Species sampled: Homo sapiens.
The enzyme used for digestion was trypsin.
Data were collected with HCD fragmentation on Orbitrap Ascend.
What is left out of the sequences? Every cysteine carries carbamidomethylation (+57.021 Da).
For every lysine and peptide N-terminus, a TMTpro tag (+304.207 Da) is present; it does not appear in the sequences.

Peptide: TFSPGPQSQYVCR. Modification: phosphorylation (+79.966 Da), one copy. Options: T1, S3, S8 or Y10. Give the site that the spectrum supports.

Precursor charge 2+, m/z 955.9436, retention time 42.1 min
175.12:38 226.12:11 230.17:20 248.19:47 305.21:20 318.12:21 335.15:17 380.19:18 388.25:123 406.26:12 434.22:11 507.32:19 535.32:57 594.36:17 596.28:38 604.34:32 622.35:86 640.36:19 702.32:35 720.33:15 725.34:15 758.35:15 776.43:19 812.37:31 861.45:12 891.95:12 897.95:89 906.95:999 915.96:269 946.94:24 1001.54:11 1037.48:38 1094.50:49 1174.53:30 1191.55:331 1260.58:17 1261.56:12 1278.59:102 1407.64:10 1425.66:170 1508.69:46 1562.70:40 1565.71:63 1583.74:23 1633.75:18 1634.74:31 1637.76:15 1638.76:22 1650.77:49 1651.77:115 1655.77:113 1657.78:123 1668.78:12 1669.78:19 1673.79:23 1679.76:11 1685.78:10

For y11 at 1278.59 and y12 at 1425.66, T1 gives a match and placement on S3 gives none. Placement on T1 fits y10 at 1191.55, y11 at 1278.59 and y12 at 1425.66; placement on S8 does not. Ion evidence (y10 at 1191.55, y11 at 1278.59 and y12 at 1425.66) fits T1, not Y10. T1 is the site: T(ph)FSPGPQSQYVCR.

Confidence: secure, 99%
Marked peaks: 175.12 y1 +R; 335.15 y2 +C; 434.22 y3 +V; 725.34 y5 +QY; 812.37 y6 +S; 1037.48 y8 +PQ; 1094.50 y9 +G; 1191.55 y10 +P; 596.28 y10++; 1278.59 y11 +S; 1425.66 y12 +F; 720.33 b3 +T(ph)FS; 318.12 y2-NH3; 1174.53 y10-NH3; 1260.58 y11-H2O; 1261.56 y11-NH3; 1407.64 y12-H2O; 535.32 b2-H3PO4; 622.35 b3-H3PO4; 702.32 b3-H2O; 776.43 b5-H3PO4; 1001.54 b7-H3PO4; 906.95 p-H3PO4++; 946.94 p-H2O++; 226.12 int PQ; 380.19 int PGPQ; 305.21 tag ion